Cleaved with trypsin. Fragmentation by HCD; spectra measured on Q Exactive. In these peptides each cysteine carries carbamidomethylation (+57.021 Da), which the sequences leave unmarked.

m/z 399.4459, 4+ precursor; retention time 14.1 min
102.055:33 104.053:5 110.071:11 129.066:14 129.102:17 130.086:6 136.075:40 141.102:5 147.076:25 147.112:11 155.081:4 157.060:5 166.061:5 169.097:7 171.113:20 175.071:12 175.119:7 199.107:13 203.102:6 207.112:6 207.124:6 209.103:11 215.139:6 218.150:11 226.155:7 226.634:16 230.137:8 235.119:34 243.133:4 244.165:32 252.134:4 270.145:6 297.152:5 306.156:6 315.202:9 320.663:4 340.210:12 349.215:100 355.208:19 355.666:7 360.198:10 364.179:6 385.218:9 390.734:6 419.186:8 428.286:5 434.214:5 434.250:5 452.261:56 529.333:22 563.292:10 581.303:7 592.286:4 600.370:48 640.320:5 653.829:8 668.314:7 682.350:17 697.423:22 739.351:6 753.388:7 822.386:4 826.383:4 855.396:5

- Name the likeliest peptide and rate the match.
  SSNYRAYATEPHAK
Confidence in the match: 99%

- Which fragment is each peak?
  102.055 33 Imm-E
104.053 5 n/a
110.071 11 Imm-H
129.066 14 n/a
129.102 17 y1-H2O
130.086 6 y1-NH3
136.075 40 Imm-Y
141.102 5 n/a
147.076 25 a2
147.112 11 y1
155.081 4 n/a
157.060 5 b2-H2O
166.061 5 n/a
169.097 7 n/a
171.113 20 n/a
175.071 12 b2
175.119 7 n/a
199.107 13 n/a
203.102 6 n/a
207.112 6 n/a
207.124 6 n/a
209.103 11 n/a
215.139 6 n/a
218.150 11 y2
226.155 7 n/a
226.634 16 y4(2+)
230.137 8 n/a
235.119 34 n/a
243.133 4 n/a
244.165 32 n/a
252.134 4 n/a
270.145 6 n/a
297.152 5 n/a
306.156 6 y8(3+)
315.202 9 n/a
320.663 4 n/a
340.210 12 n/a
349.215 100 n/a
355.208 19 y3
355.666 7 n/a
360.198 10 n/a
364.179 6 n/a
385.218 9 n/a
390.734 6 n/a
419.186 8 n/a
428.286 5 n/a
434.214 5 int. NYR
434.250 5 y4-H2O
452.261 56 y4
529.333 22 n/a
563.292 10 y5-H2O
581.303 7 y5
592.286 4 n/a
600.370 48 n/a
640.320 5 n/a
653.829 8 y11(2+)
668.314 7 n/a
682.350 17 y6
697.423 22 n/a
739.351 6 n/a
753.388 7 y7
822.386 4 n/a
826.383 4 n/a
855.396 5 n/a

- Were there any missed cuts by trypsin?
  1, after R5.

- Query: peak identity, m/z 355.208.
  At m/z 355.208 the ion is y3, which denotes the last 3 residues (HAK), charge 1+.

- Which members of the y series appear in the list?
  y1, y2, y3, y4, y5, y6, y7, y8 and y11.

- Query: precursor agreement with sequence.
  +0.6 ppm, based on a calculated m/z of 399.4457.